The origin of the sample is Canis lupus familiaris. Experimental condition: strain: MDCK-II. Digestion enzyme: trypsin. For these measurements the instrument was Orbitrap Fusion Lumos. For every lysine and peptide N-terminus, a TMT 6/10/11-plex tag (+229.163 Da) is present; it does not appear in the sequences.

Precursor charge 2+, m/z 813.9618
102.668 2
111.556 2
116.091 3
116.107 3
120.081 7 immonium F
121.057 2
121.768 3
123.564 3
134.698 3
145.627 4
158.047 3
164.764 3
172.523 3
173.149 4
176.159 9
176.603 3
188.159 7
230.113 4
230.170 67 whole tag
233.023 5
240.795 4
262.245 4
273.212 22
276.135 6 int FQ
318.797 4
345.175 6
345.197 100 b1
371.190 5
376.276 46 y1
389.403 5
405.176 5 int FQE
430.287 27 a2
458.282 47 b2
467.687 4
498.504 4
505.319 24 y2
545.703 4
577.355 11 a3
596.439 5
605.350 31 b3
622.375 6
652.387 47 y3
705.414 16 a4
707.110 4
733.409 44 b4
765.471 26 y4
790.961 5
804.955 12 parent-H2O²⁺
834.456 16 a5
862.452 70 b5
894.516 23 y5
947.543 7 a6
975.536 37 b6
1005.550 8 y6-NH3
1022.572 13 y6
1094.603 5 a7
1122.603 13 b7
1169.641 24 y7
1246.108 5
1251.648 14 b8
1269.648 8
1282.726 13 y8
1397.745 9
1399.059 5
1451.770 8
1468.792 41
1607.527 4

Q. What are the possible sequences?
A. DIFQEIFEK
Match confidence: near certain, 99%

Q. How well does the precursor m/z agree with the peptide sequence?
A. That is an error of +1.2 ppm, since the calculated m/z is 813.9608.